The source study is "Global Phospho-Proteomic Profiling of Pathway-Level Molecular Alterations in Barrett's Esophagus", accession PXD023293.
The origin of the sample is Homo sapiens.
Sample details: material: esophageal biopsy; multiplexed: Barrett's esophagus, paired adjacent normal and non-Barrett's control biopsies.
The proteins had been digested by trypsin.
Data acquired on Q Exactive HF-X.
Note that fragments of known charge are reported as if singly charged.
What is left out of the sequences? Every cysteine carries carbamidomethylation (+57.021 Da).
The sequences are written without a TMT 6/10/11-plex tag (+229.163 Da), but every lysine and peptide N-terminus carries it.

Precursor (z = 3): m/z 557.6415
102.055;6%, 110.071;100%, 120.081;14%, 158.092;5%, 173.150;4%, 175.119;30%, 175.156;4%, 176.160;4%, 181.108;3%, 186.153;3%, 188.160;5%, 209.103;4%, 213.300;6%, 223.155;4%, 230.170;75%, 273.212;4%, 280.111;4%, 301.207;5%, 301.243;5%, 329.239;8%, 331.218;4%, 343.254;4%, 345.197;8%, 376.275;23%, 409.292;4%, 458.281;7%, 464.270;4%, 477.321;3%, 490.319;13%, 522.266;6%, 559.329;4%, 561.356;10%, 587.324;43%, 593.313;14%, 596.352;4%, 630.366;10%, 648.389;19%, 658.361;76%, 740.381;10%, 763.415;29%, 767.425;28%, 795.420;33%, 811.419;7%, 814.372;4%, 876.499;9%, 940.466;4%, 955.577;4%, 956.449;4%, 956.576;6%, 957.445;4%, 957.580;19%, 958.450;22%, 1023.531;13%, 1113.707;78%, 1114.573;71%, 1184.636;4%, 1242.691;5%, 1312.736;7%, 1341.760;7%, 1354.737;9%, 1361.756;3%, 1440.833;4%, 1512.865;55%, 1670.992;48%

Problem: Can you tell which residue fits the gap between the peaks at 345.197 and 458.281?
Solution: Measured gap 113.084 versus residue mass 113.084: a match to leucine or isoleucine (L/I).

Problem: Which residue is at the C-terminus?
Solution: K, lysine.

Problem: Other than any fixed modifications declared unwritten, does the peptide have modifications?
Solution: None to report.

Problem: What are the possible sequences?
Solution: DLEAHIDSANK
ID confidence: 99%

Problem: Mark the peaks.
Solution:
376.275 → y1+
490.319 → y2+
561.356 → y3+
648.389 → y4+
763.415 → y5+
876.499 → y6+
345.197 → b1+
458.281 → b2+
587.324 → b3+
658.361 → b4+
795.420 → b5+
1023.531 → b7+
559.329 → a3+
630.366 → a4+
767.425 → a5+
102.055 → immonium E
110.071 → immonium H
230.170 → intact tag

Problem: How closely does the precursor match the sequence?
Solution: -0.9 ppm, based on a calculated m/z of 557.6420.

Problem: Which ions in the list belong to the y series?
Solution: y1, y2, y3, y4, y5 and y6.

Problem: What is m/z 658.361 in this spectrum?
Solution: It is b4+ at m/z 658.361: the first 4 residues (DLEA), charge 1+.

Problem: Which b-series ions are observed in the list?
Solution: b1, b2, b3, b4, b5 and b7.